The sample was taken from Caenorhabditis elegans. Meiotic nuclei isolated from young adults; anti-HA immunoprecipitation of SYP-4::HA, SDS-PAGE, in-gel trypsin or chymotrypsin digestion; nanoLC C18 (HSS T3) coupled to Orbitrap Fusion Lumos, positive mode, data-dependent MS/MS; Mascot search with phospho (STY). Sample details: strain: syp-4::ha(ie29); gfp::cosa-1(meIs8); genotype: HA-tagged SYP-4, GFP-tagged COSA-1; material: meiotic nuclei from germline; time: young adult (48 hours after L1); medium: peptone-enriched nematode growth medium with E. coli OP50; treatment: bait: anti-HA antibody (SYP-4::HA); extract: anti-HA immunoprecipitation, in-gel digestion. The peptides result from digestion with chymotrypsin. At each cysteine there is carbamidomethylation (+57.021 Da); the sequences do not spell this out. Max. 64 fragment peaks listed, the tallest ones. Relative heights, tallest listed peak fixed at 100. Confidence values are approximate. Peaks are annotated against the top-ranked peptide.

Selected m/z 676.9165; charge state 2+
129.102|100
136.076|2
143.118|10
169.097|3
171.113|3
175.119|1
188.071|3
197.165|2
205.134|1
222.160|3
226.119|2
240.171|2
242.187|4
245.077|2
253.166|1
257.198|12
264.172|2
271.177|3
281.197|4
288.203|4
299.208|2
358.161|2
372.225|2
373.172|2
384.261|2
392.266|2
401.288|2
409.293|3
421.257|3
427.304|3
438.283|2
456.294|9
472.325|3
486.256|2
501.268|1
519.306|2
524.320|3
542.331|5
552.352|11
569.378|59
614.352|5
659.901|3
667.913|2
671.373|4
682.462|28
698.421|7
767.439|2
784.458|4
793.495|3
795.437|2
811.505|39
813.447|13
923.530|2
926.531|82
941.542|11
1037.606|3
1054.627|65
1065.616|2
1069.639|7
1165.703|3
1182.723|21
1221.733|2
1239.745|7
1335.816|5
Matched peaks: 288.203 -> y2 +RL | 401.288 -> y3 +I | 472.325 -> y4 +A | 569.378 -> y5 +P | 682.462 -> y6 +L | 811.505 -> y7 +E | 926.531 -> y8 +D | 1054.627 -> y9 +K | 1182.723 -> y10 +K | 171.113 -> b2 +GL | 299.208 -> b3 +K | 427.304 -> b4 +K | 542.331 -> b5 +D | 671.373 -> b6 +E | 784.458 -> b7 +L | 1221.733 -> b11 | 271.177 -> y2-NH3 | 384.261 -> y3-NH3 | 552.352 -> y5-NH3 | 793.495 -> y7-H2O | 1037.606 -> y9-NH3 | 519.306 -> y9-NH3++ | 1165.703 -> y10-NH3 | 281.197 -> b3-H2O | 409.293 -> b4-H2O | 524.320 -> b5-H2O | 143.118 -> a2 | 667.913 -> precursor-H2O++ | 169.097 -> PA internal | 242.187 -> LK internal | 245.077 -> DE internal | 257.198 -> KK internal | 358.161 -> DEL internal | 372.225 -> KKD internal | 373.172 -> KDE internal | 438.283 -> PAIR internal | 486.256 -> KDEL internal | 501.268 -> KKDE internal
Best candidate: GLKKDELPAIRL, near certain, 99%
PTMs: none; Calculated mass: 1351.8187 Da; Mass error: -0.2 ppm; Bond coverage: 10 of 11; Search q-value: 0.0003; Order not shown by the fragments: G1-L2